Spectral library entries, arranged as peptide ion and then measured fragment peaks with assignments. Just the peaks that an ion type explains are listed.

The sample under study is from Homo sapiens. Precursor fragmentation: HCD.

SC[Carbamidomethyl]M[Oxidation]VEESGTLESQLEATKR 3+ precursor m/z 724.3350
175.119 46.9 = y1
215.140 14.7 = int(TL)
216.098 15.6 = int(SQ)
219.116 38.7 = int(M[Oxidation]V-28)
220.076 18.4 = a2
242.150 16.1 = int(QL)
243.135 16.0 = int(LE)
247.111 13.8 = int(M[Oxidation]V)
248.070 79.6 = b2
303.214 13.7 = y2
376.154 20.8 = int(M[Oxidation]VE)
395.104 53.4 = b3
404.261 24.0 = y3
466.177 14.6 = a4
475.297 31.8 = y4
494.174 14.5 = b4
587.820 14.0 = y10^2+
604.341 58.9 = y5
701.369 14.8 = y13-18^2+
710.377 26.5 = y13^2+
717.424 61.0 = y6
774.894 17.2 = y14^2+
830.408 13.0 = y15-18^2+
839.421 30.8 = y15^2+
845.487 33.3 = y7
888.947 13.4 = y16^2+
932.514 100.0 = y8
1061.558 93.3 = y9
1174.641 41.7 = y10
1275.674 19.4 = y11
1332.689 22.3 = y12
1419.746 24.5 = y13
1548.759 13.9 = y14
Confidence: near certain

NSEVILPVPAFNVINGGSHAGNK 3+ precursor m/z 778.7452
147.113 6.9 = y1
202.082 34.2 = b2
313.113 12.0 = b3-18
327.202 37.7 = int(NVI)
331.124 43.1 = b3
412.181 7.0 = b4-18
413.168 8.1 = b4-17
430.193 38.8 = b4
526.255 7.0 = b5-17
529.279 9.6 = int(PAFNV)
543.276 15.3 = b5
642.359 9.1 = int(PAFNVI)
727.348 15.4 = y8
733.362 15.0 = y15-17^2+
741.876 100.0 = y15^2+
839.936 41.4 = y17^2+
841.390 24.1 = y9
896.477 21.2 = y18^2+
896.981 26.7 = y18^2+ isotope
954.471 27.5 = y10
1053.544 8.6 = y11
1167.590 16.5 = y12
1314.656 8.5 = y13
1482.744 40.5 = y15
1678.873 7.3 = y17
Confidence: near certain

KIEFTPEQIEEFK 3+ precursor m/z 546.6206
101.071 19.2 = Q immonium
102.055 9.7 = E immonium
120.081 24.1 = F immonium
129.102 31.2 = y1-18
147.113 18.6 = y1
199.107 16.2 = int(TP)
227.102 36.1 = int(PE)
242.187 5.7 = b2
243.134 9.2 = int(IE)
259.092 11.6 = int(EE)
294.181 51.7 = y2
301.170 7.0 = b5-18^2+
333.178 6.1 = y5^2+
349.697 7.5 = b6-18^2+
354.165 5.4 = int(IEE-18)
355.161 22.6 = int(PEQ)
358.703 6.3 = b6^2+
371.228 9.8 = b3
372.176 6.7 = int(IEE)
378.164 6.1 = int(EFT)
388.202 25.1 = y6-18^2+
405.212 16.7 = y3-18
423.223 14.9 = y3
490.302 6.3 = a4
501.249 15.1 = y8-18^2+
501.741 22.1 = y8-17^2+
510.255 68.8 = y8^2+
518.297 28.3 = b4
534.256 24.1 = y4-18
552.265 62.1 = y4
591.349 15.4 = a5
601.333 64.5 = b5-18
619.344 100.0 = b5
665.350 75.5 = y5
775.397 8.6 = y6-18
776.382 34.5 = y6-17
793.409 62.3 = y6
845.442 36.3 = b7
904.440 15.2 = y7-18
922.452 29.5 = y7
973.497 21.3 = b8
1019.504 30.7 = y8
Confidence: near certain

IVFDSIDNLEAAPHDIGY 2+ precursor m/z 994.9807
110.071 10.3 = H immonium
120.081 16.9 = F immonium
136.076 12.5 = Y immonium
185.165 53.0 = a2
213.159 46.9 = b2
235.120 25.0 = int(PH)
253.093 8.0 = int(HD)
263.103 12.5 = int(FD)
298.140 7.8 = int(DSI-18)
316.150 3.6 = int(DSI)
343.159 4.0 = int(IDN)
362.169 9.8 = int(VFD)
366.178 4.0 = int(HDI)
463.227 24.4 = int(PHDI)
475.253 7.0 = b4
520.251 12.9 = int(PHDIG)
544.276 13.2 = b5-18
562.288 8.6 = b5
591.286 7.2 = y11-18^2+
604.273 27.7 = y5
683.310 10.4 = y6-18
701.324 100.0 = y6
772.361 29.1 = y7
843.397 20.3 = y8
954.441 7.6 = y9-18
972.443 18.1 = y9
1017.518 6.8 = b9
1085.517 7.8 = y10
1199.573 7.4 = y11
1314.590 20.8 = y12
Confidence: near certain

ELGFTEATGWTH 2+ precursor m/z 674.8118
110.072 12.5 = H immonium
120.081 84.5 = F immonium
156.077 46.2 = y1
159.092 10.6 = W immonium
177.102 25.3 = int(GF-28)
205.097 5.1 = int(GF)
215.139 100.0 = a2
225.123 41.8 = b2-18
239.114 11.2 = y2-18
243.134 24.1 = b2
257.124 40.8 = y2
282.145 9.1 = b3-18
288.133 11.3 = int(WT)
300.155 19.8 = b3
302.133 4.3 = int(TEA)
306.144 5.8 = int(GFT)
419.229 10.3 = int(LGFT)
442.698 4.8 = y8-18^2+
443.204 12.5 = y3
500.224 35.1 = y4
530.262 21.5 = b5-18
601.274 44.6 = y5
654.299 11.2 = y6-18
672.311 47.5 = y6
783.343 15.8 = y7-18
801.355 42.4 = y7
849.410 5.9 = b8
884.386 5.1 = y8-18
902.401 79.2 = y8
1049.465 9.7 = y9
1106.488 43.4 = y10
Confidence: near certain